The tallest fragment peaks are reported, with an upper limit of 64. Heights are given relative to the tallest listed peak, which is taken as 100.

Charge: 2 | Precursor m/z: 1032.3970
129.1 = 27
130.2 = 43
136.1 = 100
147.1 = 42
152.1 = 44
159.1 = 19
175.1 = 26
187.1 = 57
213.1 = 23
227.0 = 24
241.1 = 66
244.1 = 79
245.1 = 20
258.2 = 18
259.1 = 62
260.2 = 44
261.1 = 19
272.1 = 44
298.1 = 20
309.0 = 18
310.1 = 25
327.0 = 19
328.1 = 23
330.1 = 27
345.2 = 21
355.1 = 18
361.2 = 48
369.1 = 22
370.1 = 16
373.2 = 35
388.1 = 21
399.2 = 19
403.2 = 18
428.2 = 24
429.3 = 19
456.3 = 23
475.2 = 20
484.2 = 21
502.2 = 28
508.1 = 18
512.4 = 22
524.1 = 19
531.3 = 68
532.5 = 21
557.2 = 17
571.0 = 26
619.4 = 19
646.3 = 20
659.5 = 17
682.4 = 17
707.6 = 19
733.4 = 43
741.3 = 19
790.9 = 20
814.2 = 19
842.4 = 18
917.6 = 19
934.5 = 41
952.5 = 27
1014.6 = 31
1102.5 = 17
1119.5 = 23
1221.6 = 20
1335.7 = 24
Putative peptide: GGEEEEDTSDS[+79.9663]DSDGLTLK - 0.70; GGEEEEDTS[+79.9663]DSDSDGLTLK - 0.20
Source protein: Death-inducer obliterator 1 (Dido1, Q8C9B9)
Identified fragments, assuming the first: b3 at 244.1; y5 at 531.3; y3 at 361.2; y7 at 733.4; y1 at 147.1; b4 at 373.2; b5 at 502.2; y1-H2O at 129.1; y13-H3PO4 at 1335.7; y4-H2O at 456.3; y11-H3PO4 at 1119.5; b5-H2O at 484.2; a4 at 345.2; y5 iso1 at 532.5; y6 at 646.3; y9-H3PO4 at 917.6; y9++ at 508.1; b4-H2O at 355.1

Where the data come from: Species sampled: Mus musculus. The mass spectrometer used for acquisition was Orbitrap Fusion Lumos. Fragments were measured at unit resolution, so match them within 0.5 m/z.